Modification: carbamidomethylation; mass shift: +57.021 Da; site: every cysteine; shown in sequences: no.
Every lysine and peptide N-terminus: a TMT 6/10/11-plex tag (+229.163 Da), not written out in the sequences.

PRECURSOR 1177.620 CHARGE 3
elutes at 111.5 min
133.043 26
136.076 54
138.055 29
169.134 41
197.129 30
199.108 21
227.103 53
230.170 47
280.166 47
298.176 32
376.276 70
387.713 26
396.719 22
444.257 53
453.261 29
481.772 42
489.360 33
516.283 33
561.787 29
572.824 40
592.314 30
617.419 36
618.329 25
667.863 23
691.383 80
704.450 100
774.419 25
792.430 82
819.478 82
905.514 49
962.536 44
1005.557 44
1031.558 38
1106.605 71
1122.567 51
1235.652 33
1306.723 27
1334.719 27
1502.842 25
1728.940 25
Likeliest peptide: SSSTVTLGCLVSSYMPEPVTVTWN(deam)SGALK (confidence 90%)
Chemical formula: C150[13C]8H254N34[15N]2O50S2 | Monoisotopic mass: 3529.8090 Da | Explained intensity: 77% | Observed mass: 3529.838 Da | Order not fixed by the main ion series: S1-T4, S12-M15, P16-E17, P18-V19, T20-V21, G26-A27
Ion assignments: 133.04 imm. C(cam) | 136.08 imm. Y | 169.13 internal-PV-CO | 197.13 internal-PV | 199.11 internal-PE-CO | 227.10 internal-PE | 230.17 whole tag | 280.17 internal-PVT-H2O | 298.18 internal-PVT | 376.28 y_1 | 489.36 y_2 | 592.31 b_4 | 617.42 y_4 | 691.38 b_5 | 704.45 y_5 | 774.42 b_6-H2O | 792.43 b_6 | 819.48 y_6 | 905.51 b_7 | 962.54 b_8 | 1005.56 y_7 | 1106.61 y_8 | 1122.57 b_9 | 1235.65 b_10 | 1306.72 y_10 | 1334.72 b_11 | 1502.84 y_12 | 1728.94 y_14

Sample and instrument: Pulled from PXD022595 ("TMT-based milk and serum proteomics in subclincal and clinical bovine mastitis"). Organism of origin: Bos taurus. BCA protein assay; 35 µg protein reduced (DTT), alkylated (IAA), acetone-precipitated, trypsin-digested; TMT sixplex labelling with pooled internal standard; DDA LC-MS/MS on Q Exactive. Sample details: material: serum. The peptides result from digestion with trypsin. Source instrument: Q Exactive.